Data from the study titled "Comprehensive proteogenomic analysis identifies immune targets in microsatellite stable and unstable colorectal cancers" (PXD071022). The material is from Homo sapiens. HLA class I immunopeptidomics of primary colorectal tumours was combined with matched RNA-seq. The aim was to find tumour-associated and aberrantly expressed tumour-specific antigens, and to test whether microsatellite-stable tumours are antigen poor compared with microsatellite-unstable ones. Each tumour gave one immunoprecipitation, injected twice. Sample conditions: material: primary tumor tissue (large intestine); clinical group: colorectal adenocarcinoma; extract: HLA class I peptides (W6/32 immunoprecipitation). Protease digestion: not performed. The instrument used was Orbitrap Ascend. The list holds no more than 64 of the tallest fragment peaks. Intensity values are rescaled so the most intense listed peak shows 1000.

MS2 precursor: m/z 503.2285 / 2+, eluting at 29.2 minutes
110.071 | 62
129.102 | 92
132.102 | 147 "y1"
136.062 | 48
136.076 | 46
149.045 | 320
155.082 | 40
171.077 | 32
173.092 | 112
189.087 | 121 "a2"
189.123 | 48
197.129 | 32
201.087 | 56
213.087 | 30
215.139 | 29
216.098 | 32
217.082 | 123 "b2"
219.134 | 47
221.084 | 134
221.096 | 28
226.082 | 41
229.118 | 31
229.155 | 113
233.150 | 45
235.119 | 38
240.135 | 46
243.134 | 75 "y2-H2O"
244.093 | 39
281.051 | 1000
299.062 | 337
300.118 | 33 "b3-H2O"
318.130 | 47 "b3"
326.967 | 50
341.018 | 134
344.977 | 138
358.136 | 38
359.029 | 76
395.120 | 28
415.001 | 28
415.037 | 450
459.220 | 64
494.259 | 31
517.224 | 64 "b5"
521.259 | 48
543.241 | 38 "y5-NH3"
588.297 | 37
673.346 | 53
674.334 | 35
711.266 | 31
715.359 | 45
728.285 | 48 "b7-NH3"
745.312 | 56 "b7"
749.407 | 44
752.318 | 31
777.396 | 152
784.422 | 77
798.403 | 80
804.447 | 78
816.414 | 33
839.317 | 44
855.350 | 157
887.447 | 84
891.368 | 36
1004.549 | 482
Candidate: SETQANNEL (90%)
Formula: C39H64N12O19
Theoretical neutral mass: 1004.4411 Da
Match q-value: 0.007
Protein's organism: Homo sapiens
Neutral mass: 1004.442 Da
Residues the ladder does not order: S1-E2, Q4-A5